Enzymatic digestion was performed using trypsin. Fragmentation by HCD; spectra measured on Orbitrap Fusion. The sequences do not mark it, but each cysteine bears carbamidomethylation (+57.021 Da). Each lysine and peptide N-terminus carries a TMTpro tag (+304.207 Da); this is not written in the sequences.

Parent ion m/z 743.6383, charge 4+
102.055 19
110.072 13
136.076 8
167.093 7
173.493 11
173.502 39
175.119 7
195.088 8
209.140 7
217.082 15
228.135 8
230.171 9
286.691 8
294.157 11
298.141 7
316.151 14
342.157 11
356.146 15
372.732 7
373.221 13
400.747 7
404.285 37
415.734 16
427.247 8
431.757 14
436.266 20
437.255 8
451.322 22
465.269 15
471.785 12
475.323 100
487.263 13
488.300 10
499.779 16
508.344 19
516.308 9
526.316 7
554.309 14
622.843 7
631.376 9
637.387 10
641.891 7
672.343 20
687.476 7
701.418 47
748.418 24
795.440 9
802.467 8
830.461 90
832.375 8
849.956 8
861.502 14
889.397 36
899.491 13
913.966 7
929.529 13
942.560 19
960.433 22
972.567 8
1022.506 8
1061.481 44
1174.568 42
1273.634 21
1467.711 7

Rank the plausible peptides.
VAPEEVSEVIFGHVLTAGCGQNPTR 99%

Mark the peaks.
175.119	y1
373.221	y3
487.263	y4
672.343	y6
832.375	y7
889.397	y8
960.433	y9
1061.481	y10
1174.568	y11
1273.634	y12
1467.711	y14
913.966	y17^2
404.285	b1
475.323	b2
701.418	b4
830.461	b5
929.529	b6
849.956	b13^2
899.491	b14^2
802.467	a5
167.093	internal GH-CO
195.088	internal GH
217.082	internal SE
294.157	internal GHV
298.141	internal APE
316.151	internal EVS
342.157	internal FGH
356.146	internal PEE
102.055	E immonium
110.072	H immonium

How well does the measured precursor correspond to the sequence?
The expected m/z is 743.6371, making the error +1.6 ppm.

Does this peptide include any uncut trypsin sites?
No site was missed.